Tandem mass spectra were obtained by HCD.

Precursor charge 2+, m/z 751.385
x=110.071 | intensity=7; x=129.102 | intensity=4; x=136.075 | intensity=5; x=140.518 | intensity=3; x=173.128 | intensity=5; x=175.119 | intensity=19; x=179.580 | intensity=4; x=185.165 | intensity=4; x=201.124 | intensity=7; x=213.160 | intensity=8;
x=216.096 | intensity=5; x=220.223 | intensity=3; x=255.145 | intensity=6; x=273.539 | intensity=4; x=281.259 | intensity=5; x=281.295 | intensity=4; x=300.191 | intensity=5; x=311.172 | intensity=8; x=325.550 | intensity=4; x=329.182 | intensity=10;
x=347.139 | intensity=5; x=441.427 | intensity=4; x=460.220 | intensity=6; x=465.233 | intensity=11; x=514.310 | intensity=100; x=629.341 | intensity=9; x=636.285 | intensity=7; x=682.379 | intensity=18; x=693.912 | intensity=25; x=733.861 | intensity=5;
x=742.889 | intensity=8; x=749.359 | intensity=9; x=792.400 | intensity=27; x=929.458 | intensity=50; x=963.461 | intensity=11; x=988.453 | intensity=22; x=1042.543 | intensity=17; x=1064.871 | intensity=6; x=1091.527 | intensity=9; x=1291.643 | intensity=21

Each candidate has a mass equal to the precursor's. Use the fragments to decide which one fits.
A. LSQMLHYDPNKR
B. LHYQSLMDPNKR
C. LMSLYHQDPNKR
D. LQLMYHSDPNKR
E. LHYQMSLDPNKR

Answer: A

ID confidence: confident
Labelled peaks: 175.119 -> y1; 514.310 -> y4; 629.341 -> y5; 792.400 -> y6; 929.458 -> y7; 465.233 -> y7 2+; 1042.543 -> y8; 201.124 -> b2; 329.182 -> b3; 460.220 -> b4; 988.453 -> b8; 311.172 -> b3-H2O; 173.128 -> a2; 216.096 -> internal-SQ; 347.139 -> internal-SQM; 110.071 -> H immonium; 136.075 -> Y immonium